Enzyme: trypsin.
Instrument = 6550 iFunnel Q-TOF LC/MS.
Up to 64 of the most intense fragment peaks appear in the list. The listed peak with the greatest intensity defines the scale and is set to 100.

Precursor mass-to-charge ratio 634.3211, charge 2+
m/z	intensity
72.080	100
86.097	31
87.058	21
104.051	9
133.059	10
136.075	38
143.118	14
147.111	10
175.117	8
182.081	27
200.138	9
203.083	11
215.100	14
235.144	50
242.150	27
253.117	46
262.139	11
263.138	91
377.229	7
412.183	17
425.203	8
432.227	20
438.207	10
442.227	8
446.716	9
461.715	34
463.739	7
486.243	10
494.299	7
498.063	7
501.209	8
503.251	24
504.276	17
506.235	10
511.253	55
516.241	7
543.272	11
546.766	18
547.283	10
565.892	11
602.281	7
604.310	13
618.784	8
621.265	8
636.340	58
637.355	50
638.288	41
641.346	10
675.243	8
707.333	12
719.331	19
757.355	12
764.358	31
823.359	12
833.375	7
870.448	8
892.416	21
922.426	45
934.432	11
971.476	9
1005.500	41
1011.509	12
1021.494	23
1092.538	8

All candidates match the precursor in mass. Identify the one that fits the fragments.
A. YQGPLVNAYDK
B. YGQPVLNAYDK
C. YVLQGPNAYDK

Answer: C
b and y ions matched in the spectrum: 3 for A, 3 for B and 11 for C.

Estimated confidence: very likely
Peaks accounted for: 72.08: immonium V, 263.14: b2, 235.14: a2, 1005.50: y9, 136.08: immonium Y, 86.10: immonium L/I, 764.36: y7, 503.25: y9 2+, 892.42: y8, 504.28: b4, 707.33: y6, 262.14: y2, 147.11: y1, 446.72: y8 2+, 425.20: y3